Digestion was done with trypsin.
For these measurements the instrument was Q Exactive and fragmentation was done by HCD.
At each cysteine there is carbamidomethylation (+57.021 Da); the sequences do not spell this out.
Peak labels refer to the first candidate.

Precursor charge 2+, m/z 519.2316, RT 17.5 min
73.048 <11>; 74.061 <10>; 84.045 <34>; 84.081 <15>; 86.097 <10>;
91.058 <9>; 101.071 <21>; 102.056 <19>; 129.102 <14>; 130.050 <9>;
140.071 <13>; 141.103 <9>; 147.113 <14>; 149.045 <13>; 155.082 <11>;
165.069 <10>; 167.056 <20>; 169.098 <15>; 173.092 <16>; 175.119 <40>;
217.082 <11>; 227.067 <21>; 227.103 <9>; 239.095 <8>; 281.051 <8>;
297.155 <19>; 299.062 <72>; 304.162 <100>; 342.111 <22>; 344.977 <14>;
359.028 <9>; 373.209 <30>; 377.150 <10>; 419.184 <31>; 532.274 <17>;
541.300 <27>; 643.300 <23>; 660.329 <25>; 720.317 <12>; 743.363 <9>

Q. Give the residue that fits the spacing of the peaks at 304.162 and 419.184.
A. The gap is 115.022, which matches aspartate (D), residue mass 115.027.

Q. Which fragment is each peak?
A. y1 +R at 175.119, y2 +E at 304.162, y3 +D at 419.184, y4 +I at 532.274, y5 +Q at 660.329, y5-NH3 at 643.300, y6-CH4SO at 743.363, a1 at 102.056, int. TM[Oxidation]Q at 377.150, imm T at 74.061, imm E-H2O at 84.045, imm L/I at 86.097, imm Q at 101.071

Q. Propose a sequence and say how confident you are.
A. ETM[Oxidation]QIDER
Probability: 99%
Other contenders: none

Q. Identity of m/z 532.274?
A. For m/z 532.274, the assignment is y4: the last 4 residues (IDER), charge 1+.

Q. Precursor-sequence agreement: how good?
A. A theoretical m/z of 519.2320 puts the error at -0.8 ppm.

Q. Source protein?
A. Pre-mRNA-splicing factor SLU7 (SLU7, O95391), residues 541 to 548.